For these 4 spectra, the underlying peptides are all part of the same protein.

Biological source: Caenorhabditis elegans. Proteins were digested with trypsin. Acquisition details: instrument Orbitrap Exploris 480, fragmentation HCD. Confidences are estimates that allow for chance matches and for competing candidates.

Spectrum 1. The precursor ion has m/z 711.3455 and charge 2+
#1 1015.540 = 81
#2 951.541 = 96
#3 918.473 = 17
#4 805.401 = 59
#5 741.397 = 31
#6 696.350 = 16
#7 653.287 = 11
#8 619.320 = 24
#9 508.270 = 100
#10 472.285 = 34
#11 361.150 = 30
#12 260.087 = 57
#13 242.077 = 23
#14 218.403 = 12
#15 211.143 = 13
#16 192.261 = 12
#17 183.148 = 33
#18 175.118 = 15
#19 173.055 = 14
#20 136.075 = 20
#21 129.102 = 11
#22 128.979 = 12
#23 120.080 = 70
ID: GDSFPIWM(ox)PISR [confident, 99%]
Peak assignments: imm. F (120.080), b_2 (173.055), y_1 (175.118), int PI-CO (183.148), int PI (211.143), b_3-H2O (242.077), b_3 (260.087), y_4 (472.285), y_8²⁺ (508.270), y_5 (619.320), y_6-CH4SO (741.397), y_6 (805.401), y_7 (918.473), y_8-CH4SO (951.541), y_8 (1015.540)

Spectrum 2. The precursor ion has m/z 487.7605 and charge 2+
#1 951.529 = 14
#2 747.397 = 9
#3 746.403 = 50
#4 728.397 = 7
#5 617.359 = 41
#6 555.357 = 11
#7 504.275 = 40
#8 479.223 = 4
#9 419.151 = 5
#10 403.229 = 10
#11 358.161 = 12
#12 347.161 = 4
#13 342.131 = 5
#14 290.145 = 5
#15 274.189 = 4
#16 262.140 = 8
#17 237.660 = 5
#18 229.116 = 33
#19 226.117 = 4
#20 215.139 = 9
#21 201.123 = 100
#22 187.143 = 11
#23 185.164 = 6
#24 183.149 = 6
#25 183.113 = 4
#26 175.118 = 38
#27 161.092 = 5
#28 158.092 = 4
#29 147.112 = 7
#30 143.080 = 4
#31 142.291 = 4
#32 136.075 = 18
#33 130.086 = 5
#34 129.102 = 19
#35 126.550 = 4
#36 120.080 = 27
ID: DLELTLDR [confident, 99%]
Peak assignments: y_1-NH3 (158.092), y_1 (175.118), int LT-CO (187.143), a_2 (201.123), int LT (215.139), b_2 (229.116), y_2 (290.145), b_3 (358.161), y_3 (403.229), y_4 (504.275), y_5 (617.359), y_6-H2O (728.397), y_6 (746.403)

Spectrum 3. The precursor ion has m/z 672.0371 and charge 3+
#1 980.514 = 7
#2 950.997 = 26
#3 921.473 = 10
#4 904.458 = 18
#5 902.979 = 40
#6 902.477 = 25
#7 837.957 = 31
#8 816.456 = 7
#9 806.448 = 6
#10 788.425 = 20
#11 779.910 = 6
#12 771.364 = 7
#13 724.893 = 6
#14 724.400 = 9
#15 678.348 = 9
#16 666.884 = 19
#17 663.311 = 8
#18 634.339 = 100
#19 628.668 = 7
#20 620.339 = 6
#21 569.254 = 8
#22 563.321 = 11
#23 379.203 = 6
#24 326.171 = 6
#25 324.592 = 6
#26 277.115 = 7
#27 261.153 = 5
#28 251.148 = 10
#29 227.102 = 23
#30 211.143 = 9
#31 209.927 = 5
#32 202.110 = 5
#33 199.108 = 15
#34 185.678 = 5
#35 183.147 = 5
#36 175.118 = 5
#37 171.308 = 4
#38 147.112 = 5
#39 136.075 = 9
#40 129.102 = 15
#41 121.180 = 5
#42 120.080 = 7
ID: IPEVQDLGLKDKDALFGR [confident, 99%]
Peak assignments: imm. F (120.080), y_1 (175.118), a_2 (183.147), int PE-CO (199.108), b_2 (211.143), int PE (227.102), int PEV (326.171), y_3 (379.203), y_5 (563.321), int PEVQD (569.254), y_17³⁺ (634.339), y_12²⁺ (666.884), y_6 (678.348), y_13²⁺ (724.400), y_14-NH3²⁺ (779.910), y_14²⁺ (788.425), y_7 (806.448), y_15²⁺ (837.957), y_16²⁺ (902.477), y_16²⁺ iso1 (902.979), y_8-NH3 (904.458), y_8 (921.473), y_17²⁺ (950.997)

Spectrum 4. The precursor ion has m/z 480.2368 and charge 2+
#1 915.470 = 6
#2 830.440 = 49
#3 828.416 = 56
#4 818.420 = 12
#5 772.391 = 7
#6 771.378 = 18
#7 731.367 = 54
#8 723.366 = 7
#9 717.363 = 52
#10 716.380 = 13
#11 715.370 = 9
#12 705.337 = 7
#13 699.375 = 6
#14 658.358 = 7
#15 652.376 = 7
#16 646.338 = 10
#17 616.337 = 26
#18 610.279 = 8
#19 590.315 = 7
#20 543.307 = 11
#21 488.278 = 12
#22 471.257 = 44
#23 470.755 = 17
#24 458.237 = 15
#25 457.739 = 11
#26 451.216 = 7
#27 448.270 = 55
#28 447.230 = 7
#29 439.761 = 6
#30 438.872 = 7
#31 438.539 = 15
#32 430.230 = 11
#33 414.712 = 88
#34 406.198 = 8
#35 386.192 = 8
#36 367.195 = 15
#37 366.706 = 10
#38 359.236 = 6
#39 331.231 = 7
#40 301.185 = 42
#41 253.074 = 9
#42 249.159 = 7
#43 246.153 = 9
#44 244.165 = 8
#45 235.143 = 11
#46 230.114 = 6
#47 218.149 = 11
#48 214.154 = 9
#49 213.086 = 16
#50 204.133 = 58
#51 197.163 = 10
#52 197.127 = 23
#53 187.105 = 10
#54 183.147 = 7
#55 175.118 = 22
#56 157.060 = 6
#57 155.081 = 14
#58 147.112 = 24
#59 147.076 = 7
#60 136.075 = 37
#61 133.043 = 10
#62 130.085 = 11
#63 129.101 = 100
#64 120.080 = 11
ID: MPDQEIAR [fairly confident, 90%]
Peak assignments: y_1 (175.118), y_2 (246.153), y_3 (359.236), y_7-NH3²⁺ (406.198), y_7²⁺ (414.712), y_4-NH3 (471.257), y_4 (488.278), y_5 (616.337), y_6 (731.367), y_7 (828.416)

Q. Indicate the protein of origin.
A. Nuclear pore complex protein 15 (npp-15, P34343).

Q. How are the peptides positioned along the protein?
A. DLELTLDR (5-12), MPDQEIAR (508-515), IPEVQDLGLKDKDALFGR (620-637), GDSFPIWMPISR (1027-1038).

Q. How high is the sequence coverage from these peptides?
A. 46 of 1129 residues (4%).